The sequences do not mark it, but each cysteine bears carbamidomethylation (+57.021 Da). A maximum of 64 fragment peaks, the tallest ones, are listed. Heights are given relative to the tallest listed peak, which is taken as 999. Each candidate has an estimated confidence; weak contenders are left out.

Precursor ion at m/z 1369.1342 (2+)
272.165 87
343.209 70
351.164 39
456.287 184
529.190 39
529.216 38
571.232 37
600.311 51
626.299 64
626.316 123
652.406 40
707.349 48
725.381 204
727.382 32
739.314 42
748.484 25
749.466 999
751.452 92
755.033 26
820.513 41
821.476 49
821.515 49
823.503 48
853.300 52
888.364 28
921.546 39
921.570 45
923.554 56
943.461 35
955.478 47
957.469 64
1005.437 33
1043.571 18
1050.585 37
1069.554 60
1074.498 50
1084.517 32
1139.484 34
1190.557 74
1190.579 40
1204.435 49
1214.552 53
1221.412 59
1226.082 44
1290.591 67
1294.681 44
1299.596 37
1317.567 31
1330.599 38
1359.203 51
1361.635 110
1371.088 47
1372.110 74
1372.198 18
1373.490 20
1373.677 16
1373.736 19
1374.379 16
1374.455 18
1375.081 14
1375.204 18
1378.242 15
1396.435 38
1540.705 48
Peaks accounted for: y3 +APR (343.209), y4 +I (456.287), y6 +PV (652.406), y7 +P (749.466), y8 +A (820.513), y9 +T (921.546), y10 +E (1050.585), y12 +DE (1294.681), b7 (626.316), b8 +V (725.381), b10 +TE (955.478), b11 +E (1084.517)
Best hit: GTEAPAVVTEEEDDDEETAPPVIAPR
Certainty: 0.90
PTMs: none
Theoretical neutral mass: 2736.2614 Da
Source protein: Serine/threonine-protein kinase PAK 2 (PAK2, Q13177)
Taxon: Homo sapiens
Order not shown by the fragments: G1-V7, T9-E10, E12-D14, D15-E16, P21-V22, A24-R26

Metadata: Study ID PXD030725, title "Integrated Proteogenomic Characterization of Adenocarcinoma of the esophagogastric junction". Species: Homo sapiens. Sample conditions: material: esophagogastric junction tissue. Peptides were produced with trypsin as the protease. Instrument of acquisition: autoflex.